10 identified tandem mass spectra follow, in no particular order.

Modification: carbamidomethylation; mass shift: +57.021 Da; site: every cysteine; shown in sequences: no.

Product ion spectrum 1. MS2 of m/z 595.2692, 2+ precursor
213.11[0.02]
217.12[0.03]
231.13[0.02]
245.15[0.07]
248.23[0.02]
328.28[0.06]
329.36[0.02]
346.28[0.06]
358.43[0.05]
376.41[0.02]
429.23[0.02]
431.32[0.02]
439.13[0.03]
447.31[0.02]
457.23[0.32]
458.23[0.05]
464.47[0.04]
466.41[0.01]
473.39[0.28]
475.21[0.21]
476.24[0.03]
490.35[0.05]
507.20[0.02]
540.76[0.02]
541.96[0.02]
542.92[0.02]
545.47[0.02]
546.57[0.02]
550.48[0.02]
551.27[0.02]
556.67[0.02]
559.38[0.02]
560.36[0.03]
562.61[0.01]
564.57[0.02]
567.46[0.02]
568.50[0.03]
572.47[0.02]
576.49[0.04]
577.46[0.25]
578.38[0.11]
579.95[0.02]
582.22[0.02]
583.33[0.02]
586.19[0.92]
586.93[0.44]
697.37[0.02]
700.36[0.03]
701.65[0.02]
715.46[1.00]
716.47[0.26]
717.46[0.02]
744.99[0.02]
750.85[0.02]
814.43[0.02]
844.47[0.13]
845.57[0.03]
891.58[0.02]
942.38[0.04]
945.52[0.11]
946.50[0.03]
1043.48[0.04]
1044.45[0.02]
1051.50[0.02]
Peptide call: DETEPQNQTK
Conf.: 99%
Other contenders: none in contention
Chemical formula: C47H76N14O22; Explained intensity: 69%; Stretches of unproven order: D1-E2, P5-Q6, N7-Q8
Fragment ions: 217.12 = a2, 245.15 = b2, 248.23 = y2, 328.28 = b3-18, 346.28 = b3, 447.31 = a4, 457.23 = b4-18, 473.39 = y8^2, 475.21 = b4, 476.24 = b4 iso1, 490.35 = y4, 586.19 = parent-18^2, 700.36 = b6, 715.46 = y6, 716.47 = y6 iso1, 844.47 = y7, 845.57 = y7 iso1, 942.38 = b8, 945.52 = y8, 946.50 = y8 iso1, 1043.48 = b9, 1044.45 = b9 iso1

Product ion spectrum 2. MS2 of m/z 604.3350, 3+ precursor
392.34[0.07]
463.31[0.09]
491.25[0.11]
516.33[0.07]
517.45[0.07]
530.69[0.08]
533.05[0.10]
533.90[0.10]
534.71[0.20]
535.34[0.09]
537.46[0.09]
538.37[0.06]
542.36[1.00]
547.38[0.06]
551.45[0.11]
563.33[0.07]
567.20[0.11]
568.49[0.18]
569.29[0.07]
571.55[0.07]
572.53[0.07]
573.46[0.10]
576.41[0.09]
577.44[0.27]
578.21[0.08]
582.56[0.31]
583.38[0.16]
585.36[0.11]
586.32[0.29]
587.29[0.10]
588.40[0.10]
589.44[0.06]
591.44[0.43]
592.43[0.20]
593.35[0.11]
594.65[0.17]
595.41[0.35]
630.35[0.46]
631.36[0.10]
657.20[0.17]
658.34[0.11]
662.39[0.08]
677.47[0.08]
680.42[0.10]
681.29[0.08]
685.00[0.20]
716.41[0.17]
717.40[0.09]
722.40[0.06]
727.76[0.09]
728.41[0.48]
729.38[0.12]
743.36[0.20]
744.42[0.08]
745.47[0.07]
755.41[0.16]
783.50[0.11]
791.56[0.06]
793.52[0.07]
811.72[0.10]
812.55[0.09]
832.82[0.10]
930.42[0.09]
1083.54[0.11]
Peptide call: KDLTQAAPNELGDIVVK
Conf.: 99%
Other contenders: none in contention
Chemical formula: C79H135N21O27; Explained intensity: 40%; Stretches of unproven order: K1-L3, T4-Q5, P8-E10, D13-V15, V16-K17
Fragment ions: 534.71 = b10^2, 542.36 = y10^2, 573.46 = y5, 582.56 = b11-18^2, 586.32 = b5, 587.29 = b5 iso1, 591.44 = b11^2, 630.35 = y6, 631.36 = y6 iso1, 677.47 = y13^2 or b13^2, 727.76 = y14^2, 743.36 = y7, 744.42 = y7 iso1, 783.50 = b15^2, 832.82 = b16^2 or y16-18^2, 1083.54 = y10

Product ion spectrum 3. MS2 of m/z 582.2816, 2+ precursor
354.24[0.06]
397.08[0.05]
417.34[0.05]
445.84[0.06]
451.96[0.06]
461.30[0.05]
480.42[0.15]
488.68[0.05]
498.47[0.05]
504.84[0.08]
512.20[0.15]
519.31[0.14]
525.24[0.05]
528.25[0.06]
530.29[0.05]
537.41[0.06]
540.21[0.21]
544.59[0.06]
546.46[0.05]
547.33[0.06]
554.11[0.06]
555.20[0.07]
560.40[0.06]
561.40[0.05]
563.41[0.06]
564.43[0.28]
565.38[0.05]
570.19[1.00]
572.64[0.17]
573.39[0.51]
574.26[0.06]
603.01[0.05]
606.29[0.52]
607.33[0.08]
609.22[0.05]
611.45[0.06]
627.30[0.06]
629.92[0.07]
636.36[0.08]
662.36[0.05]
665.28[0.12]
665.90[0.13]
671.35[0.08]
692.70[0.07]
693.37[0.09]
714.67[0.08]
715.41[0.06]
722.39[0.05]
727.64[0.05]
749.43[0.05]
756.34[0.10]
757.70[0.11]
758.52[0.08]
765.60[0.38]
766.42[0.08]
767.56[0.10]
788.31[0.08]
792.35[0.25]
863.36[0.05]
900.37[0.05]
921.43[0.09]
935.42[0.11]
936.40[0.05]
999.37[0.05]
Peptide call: ELEWSSGEVK
Conf.: 90%
Other contenders: none in contention
Chemical formula: C51H78N12O19; Explained intensity: 28%; Stretches of unproven order: E1-L2, S6-K10
Fragment ions: 354.24 = b3-18, 519.31 = y5, 530.29 = a4, 540.21 = b4-18, 573.39 = parent-18^2, 606.29 = y6, 607.33 = y6 iso1, 627.30 = b5-18, 792.35 = y7, 900.37 = b8-18, 921.43 = y8, 999.37 = b9-18

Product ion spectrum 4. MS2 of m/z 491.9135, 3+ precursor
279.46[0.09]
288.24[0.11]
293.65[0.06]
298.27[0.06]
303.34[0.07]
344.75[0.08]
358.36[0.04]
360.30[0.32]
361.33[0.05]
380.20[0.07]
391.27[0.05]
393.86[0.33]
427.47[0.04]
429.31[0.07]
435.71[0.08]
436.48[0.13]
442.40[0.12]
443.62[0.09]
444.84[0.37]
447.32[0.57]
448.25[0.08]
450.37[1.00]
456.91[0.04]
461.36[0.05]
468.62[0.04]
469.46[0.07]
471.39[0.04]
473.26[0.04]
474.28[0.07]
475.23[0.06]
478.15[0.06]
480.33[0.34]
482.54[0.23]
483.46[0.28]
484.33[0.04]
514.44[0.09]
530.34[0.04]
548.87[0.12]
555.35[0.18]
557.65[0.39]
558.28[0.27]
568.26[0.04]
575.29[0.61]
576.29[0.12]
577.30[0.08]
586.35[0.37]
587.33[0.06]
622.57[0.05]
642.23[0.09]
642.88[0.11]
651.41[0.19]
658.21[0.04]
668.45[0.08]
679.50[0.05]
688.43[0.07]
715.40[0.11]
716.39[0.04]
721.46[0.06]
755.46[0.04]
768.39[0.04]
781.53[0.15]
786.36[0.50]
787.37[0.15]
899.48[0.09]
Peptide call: TADQAVEAIQSGQR
Conf.: 99%
Other contenders: none in contention
Chemical formula: C59H100N20O24; Explained intensity: 63%; Protein match: 4-hydroxybutyrate coenzyme A transferase (CGI_10010890, K1QUX6); Organism: Magallana gigas; Stretches of unproven order: T1-A2, D3-V6, Q13-R14
Fragment ions: 288.24 = b3 or y5^2, 303.34 = y2, 344.75 = y6^2, 358.36 = b7^2, 360.30 = y3, 361.33 = y3 iso1, 393.86 = b8^2, 429.31 = y4-18, 444.84 = y8^2, 447.32 = y4, 448.25 = y4 iso1, 450.37 = b9^2, 514.44 = b10^2, 548.87 = b11-18^2, 557.65 = b11^2, 575.29 = y5, 576.29 = y5 iso1, 586.35 = b6 or b12^2, 651.41 = y12^2, 688.43 = y6, 715.40 = b7, 716.39 = b7 iso1, 768.39 = b8-18, 786.36 = b8, 787.37 = b8 iso1, 899.48 = b9

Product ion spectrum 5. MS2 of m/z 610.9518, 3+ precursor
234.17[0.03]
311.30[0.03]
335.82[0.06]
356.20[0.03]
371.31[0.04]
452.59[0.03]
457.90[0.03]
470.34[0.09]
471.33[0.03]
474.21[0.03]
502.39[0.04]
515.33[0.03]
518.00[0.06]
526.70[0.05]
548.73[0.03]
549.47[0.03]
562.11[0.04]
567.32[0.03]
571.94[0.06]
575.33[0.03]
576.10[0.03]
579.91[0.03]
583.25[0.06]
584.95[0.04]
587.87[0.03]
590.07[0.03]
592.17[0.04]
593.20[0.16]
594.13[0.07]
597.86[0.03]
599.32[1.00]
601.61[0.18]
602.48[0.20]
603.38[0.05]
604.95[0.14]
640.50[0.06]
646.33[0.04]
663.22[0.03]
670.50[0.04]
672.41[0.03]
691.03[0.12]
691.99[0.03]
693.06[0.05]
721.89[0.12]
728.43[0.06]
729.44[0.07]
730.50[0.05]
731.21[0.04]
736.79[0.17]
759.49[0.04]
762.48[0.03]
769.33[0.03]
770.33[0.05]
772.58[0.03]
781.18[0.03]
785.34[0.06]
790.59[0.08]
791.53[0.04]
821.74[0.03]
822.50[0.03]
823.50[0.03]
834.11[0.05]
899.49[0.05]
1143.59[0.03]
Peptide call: EGTYTHVEEDSLVHSK
Conf.: 99%
Other contenders: none in contention
Chemical formula: C78H119N21O30; Explained intensity: 18%; Stretches of unproven order: E1-Y4, H6-E8, D10-S11, V13-H14, S15-K16
Fragment ions: 234.17 = y2, 457.90 = y8^2, 470.34 = y4, 471.33 = y4 iso1, 583.25 = y5, 604.95 = parent-18^3, 640.50 = y11^2, 691.03 = y12^2, 721.89 = b13-18^2, 770.33 = b7-18, 785.34 = y7

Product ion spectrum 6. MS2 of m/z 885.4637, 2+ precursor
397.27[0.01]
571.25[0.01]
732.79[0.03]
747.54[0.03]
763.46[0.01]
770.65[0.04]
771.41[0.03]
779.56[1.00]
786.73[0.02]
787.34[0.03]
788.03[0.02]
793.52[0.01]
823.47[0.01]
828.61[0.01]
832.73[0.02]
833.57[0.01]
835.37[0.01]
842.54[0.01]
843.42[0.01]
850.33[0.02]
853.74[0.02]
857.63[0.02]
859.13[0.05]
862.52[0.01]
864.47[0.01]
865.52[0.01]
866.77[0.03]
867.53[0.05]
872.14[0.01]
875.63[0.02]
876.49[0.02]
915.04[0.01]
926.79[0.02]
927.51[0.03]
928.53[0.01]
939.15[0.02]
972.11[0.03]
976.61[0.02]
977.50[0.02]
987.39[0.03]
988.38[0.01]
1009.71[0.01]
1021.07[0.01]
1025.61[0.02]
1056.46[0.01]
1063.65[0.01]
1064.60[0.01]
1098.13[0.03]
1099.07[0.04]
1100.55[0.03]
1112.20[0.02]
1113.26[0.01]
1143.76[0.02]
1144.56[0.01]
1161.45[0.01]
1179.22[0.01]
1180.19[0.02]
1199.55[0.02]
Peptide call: LVPNM(ox)VLTDFQVSYK
Conf.: 98%
Other contenders: none in contention
Chemical formula: C81H128N18O24S; Explained intensity: 54%; Stretches of unproven order: L1-V2, P3-V6, T8-K15
Fragment ions: 779.56 = y13^2, 867.53 = b8-17, 987.39 = y8, 988.38 = y8 iso1, 1100.55 = y9

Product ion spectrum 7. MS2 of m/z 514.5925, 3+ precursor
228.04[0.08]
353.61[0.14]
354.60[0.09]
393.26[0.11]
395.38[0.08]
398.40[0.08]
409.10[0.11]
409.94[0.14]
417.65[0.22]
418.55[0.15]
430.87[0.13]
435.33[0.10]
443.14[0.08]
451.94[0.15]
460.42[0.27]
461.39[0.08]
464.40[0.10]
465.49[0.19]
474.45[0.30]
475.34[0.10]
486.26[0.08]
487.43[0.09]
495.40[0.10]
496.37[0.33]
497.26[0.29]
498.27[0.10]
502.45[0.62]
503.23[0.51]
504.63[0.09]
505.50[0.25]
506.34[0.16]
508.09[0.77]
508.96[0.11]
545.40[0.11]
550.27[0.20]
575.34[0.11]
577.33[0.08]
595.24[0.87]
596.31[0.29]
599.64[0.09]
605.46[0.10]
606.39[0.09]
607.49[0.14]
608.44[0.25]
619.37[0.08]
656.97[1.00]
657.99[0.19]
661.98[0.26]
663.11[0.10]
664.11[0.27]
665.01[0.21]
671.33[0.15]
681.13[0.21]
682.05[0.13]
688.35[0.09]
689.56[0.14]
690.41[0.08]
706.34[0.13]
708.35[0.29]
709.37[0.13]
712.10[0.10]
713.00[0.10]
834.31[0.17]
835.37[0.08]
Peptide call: YYHLEQLSDVFK
Conf.: 99%
Other contenders: none in contention
Chemical formula: C73H104N16O21; Explained intensity: 32%; Stretches of unproven order: H3-E5, V10-K12
Fragment ions: 353.61 = b5^2, 393.26 = y3, 417.65 = b6^2, 474.45 = b7^2, 508.09 = y4, 508.96 = y4 iso1, 575.34 = b9^2, 595.24 = y5, 596.31 = y5 iso1, 608.44 = y10^2, 706.34 = b5, 708.35 = y6, 709.37 = y6 iso1, 834.31 = b6, 835.37 = b6 iso1

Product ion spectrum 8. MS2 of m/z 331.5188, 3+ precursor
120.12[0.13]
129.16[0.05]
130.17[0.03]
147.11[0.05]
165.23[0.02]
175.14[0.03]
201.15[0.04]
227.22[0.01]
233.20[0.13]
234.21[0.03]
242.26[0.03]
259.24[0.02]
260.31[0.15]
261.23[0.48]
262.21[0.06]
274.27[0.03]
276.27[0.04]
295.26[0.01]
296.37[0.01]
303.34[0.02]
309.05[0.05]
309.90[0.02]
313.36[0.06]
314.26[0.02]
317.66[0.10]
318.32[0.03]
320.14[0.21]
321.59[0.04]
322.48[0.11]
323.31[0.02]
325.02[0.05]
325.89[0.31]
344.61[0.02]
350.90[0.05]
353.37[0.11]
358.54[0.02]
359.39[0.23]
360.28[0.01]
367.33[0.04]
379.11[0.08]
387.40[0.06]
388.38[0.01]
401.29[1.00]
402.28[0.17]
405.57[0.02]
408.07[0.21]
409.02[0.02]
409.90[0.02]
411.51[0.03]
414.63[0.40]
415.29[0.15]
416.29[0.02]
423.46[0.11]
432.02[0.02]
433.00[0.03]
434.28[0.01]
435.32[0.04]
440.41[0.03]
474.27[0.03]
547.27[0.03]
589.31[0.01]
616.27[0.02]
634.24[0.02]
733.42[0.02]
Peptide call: FQKDDVIK
Conf.: 99%
Other contenders: none in contention
Chemical formula: C45H73N11O14; Explained intensity: 24%; Stretches of unproven order: K3-D4
Fragment ions: 120.12 = imm. F, 129.16 = y1-18, 147.11 = y1, 242.26 = y2-18, 259.24 = b2-17, 260.31 = y2, 276.27 = b2, 317.66 = b5^2, 325.89 = parent-18^3, 359.39 = y3 or y6^2, 367.33 = b6^2, 423.46 = y7^2, 474.27 = y4, 733.42 = b6

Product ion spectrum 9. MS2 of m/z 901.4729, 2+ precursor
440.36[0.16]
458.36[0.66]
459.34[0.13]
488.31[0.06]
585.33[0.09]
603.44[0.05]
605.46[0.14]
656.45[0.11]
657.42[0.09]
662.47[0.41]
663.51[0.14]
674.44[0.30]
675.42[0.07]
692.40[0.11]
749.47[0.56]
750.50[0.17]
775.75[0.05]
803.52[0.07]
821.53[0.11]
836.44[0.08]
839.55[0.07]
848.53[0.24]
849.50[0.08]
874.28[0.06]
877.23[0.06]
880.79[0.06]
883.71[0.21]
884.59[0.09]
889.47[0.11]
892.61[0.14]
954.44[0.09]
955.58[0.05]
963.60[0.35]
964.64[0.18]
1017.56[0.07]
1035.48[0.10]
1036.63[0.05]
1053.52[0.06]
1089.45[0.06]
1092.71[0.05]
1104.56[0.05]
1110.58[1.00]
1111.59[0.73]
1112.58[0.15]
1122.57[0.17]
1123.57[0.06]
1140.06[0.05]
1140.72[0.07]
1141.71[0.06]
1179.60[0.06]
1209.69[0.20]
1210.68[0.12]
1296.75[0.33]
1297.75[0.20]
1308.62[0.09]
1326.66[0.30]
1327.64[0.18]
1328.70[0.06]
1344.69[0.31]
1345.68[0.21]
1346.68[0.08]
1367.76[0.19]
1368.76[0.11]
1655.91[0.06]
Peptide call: FSSIASVFDVSGFPTIK
Conf.: 99%
Other contenders: none in contention
Chemical formula: C85H128N18O25; Explained intensity: 83%; Stretches of unproven order: F1-I4, P14-I16
Fragment ions: 440.36 = y4-18, 458.36 = y4, 459.34 = y4 iso1, 488.31 = b5-18, 605.46 = y5, 662.47 = y6, 663.51 = y6 iso1, 674.44 = b7-18, 675.42 = b7-18 iso1, 692.40 = b7, 749.47 = y7, 750.50 = y7 iso1, 821.53 = b8-18, 839.55 = b8, 848.53 = y8, 849.50 = y8 iso1, 892.61 = parent-18^2, 954.44 = b9, 955.58 = b9 iso1, 963.60 = y9, 964.64 = y9 iso1, 1035.48 = b10-18, 1036.63 = b10-18 iso1, 1053.52 = b10, 1092.71 = y10-18, 1110.58 = y10, 1111.59 = y10 iso1, 1122.57 = b11-18, 1123.57 = b11-18 iso1, 1140.72 = b11, 1141.71 = b11 iso1, 1179.60 = b12-18, 1209.69 = y11, 1210.68 = y11 iso1, 1296.75 = y12, 1297.75 = y12 iso1, 1326.66 = b13-18, 1327.64 = b13-18 iso1, 1344.69 = b13, 1345.68 = b13 iso1, 1367.76 = y13, 1368.76 = y13 iso1, 1655.91 = b16

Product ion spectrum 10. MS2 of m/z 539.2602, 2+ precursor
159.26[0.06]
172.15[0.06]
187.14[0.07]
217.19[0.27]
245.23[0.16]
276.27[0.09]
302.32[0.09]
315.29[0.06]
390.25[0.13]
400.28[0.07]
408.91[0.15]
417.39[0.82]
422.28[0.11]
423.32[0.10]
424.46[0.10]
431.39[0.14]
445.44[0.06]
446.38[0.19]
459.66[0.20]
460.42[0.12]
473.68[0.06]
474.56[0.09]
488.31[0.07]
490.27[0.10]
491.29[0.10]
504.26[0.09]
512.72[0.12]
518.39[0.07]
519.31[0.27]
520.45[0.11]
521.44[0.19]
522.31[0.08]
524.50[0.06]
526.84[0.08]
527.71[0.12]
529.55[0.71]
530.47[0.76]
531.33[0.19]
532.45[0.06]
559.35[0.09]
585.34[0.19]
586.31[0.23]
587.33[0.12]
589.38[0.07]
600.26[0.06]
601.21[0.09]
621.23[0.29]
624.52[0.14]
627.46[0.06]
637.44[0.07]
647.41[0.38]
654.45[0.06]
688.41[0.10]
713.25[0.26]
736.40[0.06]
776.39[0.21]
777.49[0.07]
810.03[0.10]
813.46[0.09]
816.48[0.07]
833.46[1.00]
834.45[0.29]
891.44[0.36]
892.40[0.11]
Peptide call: MIWQENTR
Conf.: 99%
Other contenders: none in contention
Chemical formula: C46H72N14O14S; Explained intensity: 44%; Stretches of unproven order: M1-I2, T7-R8
Fragment ions: 159.26 = imm. W, 217.19 = a2, 245.23 = b2, 276.27 = y2, 315.29 = y5-18^2, 390.25 = y3, 417.39 = y6^2, 431.39 = b3, 519.31 = y4, 520.45 = y4 iso1, 530.47 = parent-18^2, 559.35 = b4, 647.41 = y5, 688.41 = b5, 816.48 = y6-17, 833.46 = y6, 834.45 = y6 iso1

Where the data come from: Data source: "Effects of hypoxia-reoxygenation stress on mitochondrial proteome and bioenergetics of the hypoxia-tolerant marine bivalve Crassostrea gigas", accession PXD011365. Sample organism: Magallana gigas. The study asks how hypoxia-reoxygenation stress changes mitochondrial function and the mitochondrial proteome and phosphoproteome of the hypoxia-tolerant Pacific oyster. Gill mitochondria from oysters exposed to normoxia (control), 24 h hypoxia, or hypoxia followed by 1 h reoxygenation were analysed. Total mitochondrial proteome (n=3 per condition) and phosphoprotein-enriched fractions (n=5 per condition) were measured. The peptides result from digestion with trypsin. Fragment tolerance: 0.5 m/z.